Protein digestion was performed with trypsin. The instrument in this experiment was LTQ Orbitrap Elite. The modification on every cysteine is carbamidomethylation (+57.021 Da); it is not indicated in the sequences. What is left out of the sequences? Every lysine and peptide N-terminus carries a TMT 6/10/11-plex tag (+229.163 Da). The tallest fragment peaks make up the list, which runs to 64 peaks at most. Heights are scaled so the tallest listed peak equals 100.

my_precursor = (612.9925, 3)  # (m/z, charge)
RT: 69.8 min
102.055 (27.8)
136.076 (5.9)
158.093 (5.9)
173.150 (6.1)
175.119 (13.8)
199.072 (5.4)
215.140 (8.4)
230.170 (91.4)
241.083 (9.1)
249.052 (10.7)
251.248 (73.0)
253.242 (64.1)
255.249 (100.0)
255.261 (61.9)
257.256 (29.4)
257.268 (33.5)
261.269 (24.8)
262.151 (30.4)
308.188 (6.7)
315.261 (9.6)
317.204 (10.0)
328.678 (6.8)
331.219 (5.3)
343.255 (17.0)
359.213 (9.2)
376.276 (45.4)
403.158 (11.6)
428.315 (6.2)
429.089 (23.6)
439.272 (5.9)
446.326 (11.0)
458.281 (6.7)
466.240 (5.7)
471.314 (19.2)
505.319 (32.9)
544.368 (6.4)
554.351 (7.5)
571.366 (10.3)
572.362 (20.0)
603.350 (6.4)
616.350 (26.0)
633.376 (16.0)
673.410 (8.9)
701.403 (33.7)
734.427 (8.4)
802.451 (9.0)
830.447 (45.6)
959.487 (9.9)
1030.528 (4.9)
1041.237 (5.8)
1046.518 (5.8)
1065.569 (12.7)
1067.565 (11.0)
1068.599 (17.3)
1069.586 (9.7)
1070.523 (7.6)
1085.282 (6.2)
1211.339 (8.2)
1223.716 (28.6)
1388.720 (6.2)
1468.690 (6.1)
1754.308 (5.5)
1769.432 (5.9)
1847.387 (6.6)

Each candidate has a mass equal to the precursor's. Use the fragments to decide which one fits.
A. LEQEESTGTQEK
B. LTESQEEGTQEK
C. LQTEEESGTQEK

The answer is C, LQTEEESGTQEK. Number of matched b and y ions: 6 for A, 6 for B and 11 for C.

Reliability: firm, 99%
Annotated peaks: 102.055 (immonium E); 230.170 (whole tag); 308.188 (y3-H2O(2+)); 315.261 (a1); 343.255 (b1); 376.276 (y1); 471.314 (b2); 505.319 (y2); 544.368 (a3); 554.351 (b3-H2O); 572.362 (b3); 616.350 (y3-NH3); 633.376 (y3); 673.410 (a4); 701.403 (b4); 734.427 (y4); 802.451 (a5); 830.447 (b5); 959.487 (b6); 1046.518 (b7)